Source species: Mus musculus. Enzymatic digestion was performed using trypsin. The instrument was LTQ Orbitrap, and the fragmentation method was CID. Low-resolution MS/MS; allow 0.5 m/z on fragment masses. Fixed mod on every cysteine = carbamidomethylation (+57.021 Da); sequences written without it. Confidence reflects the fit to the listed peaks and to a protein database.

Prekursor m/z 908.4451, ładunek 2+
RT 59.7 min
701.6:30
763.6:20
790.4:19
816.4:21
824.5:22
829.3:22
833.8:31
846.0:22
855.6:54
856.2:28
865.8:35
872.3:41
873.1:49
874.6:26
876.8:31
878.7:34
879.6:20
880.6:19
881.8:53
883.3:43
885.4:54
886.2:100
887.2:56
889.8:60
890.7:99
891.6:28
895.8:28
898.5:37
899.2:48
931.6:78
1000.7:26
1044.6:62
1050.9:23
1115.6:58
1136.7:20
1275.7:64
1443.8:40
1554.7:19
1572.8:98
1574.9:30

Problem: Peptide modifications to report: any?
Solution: No reportable modification.

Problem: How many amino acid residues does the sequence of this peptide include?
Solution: Length: 17 residues.

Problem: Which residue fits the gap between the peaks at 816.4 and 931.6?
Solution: The separation is 115.2, consistent with aspartate (D) at residue mass 115.0.

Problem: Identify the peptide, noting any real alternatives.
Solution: IQDALCALDDSGALEPK
Estimated confidence: very strong, 99%
Could also be: none found

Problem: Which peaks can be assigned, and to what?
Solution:
816.4 → y8
931.6 → y9 +D
1044.6 → y10 +L
1275.7 → y12 +CA
1574.9 → y15 +DAL
885.4 → b8
1000.7 → b9 +D
1443.8 → b14
1572.8 → b15 +E
1554.7 → b15-H2O
701.6 → y7 or b6
1115.6 → y11 or b10
899.2 → prec-H2O²⁺

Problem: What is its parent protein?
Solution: Sorting nexin-19 (Snx19, Q6P4T1), residues 402 to 418.

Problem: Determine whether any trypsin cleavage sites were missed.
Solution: No missed cleavages.